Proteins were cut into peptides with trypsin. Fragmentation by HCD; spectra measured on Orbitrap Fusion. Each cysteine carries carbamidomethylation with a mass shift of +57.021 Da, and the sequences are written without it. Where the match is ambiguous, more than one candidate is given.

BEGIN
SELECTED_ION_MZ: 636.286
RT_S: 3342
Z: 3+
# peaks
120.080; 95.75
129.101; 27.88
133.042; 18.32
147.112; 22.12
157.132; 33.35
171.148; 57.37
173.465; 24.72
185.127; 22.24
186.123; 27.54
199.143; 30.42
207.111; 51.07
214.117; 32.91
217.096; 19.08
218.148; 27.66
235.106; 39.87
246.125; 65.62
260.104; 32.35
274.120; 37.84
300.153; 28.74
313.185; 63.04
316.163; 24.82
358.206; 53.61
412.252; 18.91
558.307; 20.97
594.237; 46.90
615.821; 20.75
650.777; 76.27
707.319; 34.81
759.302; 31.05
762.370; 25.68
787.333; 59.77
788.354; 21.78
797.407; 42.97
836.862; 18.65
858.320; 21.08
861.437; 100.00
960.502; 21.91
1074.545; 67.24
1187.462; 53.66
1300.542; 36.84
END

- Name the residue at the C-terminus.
  Lysine (K).

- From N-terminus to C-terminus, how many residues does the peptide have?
  16 amino acid residues.

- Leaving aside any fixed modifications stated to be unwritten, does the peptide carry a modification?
  No, none.

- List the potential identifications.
  #1 FSVCILGDQQHCDEAK 99%

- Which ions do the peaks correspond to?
  147.112 → y1
218.148 → y2
759.302 → y6
1187.462 → y10
594.237 → y10^2+
1300.542 → y11
650.777 → y11^2+
707.319 → y12^2+
787.333 → y13^2+
836.862 → y14^2+
235.106 → b2
129.101 → y1-H2O
217.096 → b2-H2O
316.163 → b3-H2O
207.111 → a2
246.125 → int CI-CO
260.104 → int VC
274.120 → int CI
120.080 → Imm-F
133.042 → Imm-C(cam)
Further peaks fit a co-eluting peptide: VVNVVQFEPNK/2 at m/z 636.85, with b2 199.143, b3 313.185, y3 358.206, b4 412.252, y6 762.370, y7 861.437, y8 960.502, y9 1074.545